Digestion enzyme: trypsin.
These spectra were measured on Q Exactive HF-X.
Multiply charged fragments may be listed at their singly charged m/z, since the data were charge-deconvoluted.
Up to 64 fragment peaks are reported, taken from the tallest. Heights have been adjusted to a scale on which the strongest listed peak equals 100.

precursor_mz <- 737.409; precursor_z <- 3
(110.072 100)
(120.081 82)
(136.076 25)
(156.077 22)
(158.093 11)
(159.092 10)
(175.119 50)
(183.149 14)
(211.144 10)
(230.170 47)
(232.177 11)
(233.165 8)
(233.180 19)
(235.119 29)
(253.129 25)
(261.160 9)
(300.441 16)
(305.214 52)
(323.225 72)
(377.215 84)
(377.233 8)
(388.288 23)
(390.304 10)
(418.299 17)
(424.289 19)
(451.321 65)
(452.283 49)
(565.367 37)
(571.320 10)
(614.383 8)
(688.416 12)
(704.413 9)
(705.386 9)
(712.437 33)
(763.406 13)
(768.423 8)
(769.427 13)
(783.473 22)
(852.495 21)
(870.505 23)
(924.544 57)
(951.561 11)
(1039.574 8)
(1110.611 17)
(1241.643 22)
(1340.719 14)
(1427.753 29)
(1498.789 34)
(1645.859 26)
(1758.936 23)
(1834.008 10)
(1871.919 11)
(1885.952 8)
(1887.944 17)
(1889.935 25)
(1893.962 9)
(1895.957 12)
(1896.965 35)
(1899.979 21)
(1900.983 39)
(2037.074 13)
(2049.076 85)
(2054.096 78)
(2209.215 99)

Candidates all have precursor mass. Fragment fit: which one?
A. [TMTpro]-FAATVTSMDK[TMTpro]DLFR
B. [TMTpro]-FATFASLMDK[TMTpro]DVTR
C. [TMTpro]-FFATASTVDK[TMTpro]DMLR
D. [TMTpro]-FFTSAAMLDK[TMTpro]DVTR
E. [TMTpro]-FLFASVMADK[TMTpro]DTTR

Candidate E: [TMTpro]-FLFASVMADK[TMTpro]DTTR. Compare the matched b and y ions: 3 for A, 3 for B, 3 for C, 3 for D and 17 for E.

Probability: 99%
Fragment assignments:
  120.081 Imm-F
  158.093 y1-NH3
  175.119 y1
  305.214 whole tag
  377.215 y3
  424.289 a1
  452.283 b1
  565.367 b2
  712.437 b3
  783.473 b4
  852.495 b5-H2O
  870.505 b5
  924.544 y5
  951.561 b6-H2O
  1039.574 y6
  1110.611 y7
  1241.643 y8
  1340.719 y9
  1427.753 y10
  1498.789 y11
  1645.859 y12
  1758.936 y13
  1834.008 b11